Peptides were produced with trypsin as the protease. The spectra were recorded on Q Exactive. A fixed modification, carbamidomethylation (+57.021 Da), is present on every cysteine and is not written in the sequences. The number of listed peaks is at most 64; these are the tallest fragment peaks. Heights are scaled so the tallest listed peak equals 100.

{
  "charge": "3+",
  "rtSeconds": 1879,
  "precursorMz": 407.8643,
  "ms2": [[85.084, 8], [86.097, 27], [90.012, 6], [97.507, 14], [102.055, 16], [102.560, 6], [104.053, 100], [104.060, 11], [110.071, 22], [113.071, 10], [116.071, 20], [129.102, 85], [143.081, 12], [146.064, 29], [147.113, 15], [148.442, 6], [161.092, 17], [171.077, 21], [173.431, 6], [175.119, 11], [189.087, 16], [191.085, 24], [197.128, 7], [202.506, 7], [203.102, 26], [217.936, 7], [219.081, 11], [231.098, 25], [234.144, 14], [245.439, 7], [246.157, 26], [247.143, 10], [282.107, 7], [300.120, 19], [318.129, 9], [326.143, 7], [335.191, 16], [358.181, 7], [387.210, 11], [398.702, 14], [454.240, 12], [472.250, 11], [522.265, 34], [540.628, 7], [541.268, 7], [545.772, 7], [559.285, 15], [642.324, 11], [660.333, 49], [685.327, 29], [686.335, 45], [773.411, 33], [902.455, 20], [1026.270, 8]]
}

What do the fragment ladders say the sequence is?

For precursor m/z 407.8643 and charge 3+: neutral mass 1220.571 Da.

y series | from C-terminus | start H2O + H+ (19.018):
y1 147.113: +128.095 = K
y2 234.144: +87.031 = S
y3 335.191: +101.047 = T
y4 472.250: +137.059 = H
y5 559.285: +87.035 = S
y6 660.333: +101.048 = T
y7 773.411: +113.078 = L/I
y8 902.455: +129.044 = E
The whole peptide (MH+) lies 319.12 above the last y ion, matching a gap that this step does not resolve

Combined: <gap 319.12>ELTSHTSK. These steps give only the mass of each gap. Mass does not tell L from I, so L stands for either.

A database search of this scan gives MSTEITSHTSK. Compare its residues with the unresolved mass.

MST weighs 319.120, for the gap of 319.12.
Its calculated mass is 1220.571 Da, and the precursor gives 1220.571.

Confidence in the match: confident
Assigned peaks: Imm-M (104.053), y(1)-H2O (129.102), y(6) (660.333), y(7) (773.411), Imm-L/I (86.097), internal TE-CO (203.102), internal TE (231.098), a(2) (191.085), Imm-H (110.071), internal ST-H2O (171.077), y(8) (902.455), internal STE-H2O (300.120), internal ST-CO (161.092), internal ST (189.087), Imm-E (102.055), y(3) (335.191), y(1) (147.113), y(5) (559.285), y(2) (234.144), y(4)-H2O (454.240), y(4) (472.250), y(7)^2+ (387.210), y(6)-H2O (642.324), b(2) (219.081), internal STE (318.129), y(10)^2+ (545.772), internal TSH (326.143), y(5)-H2O (541.268)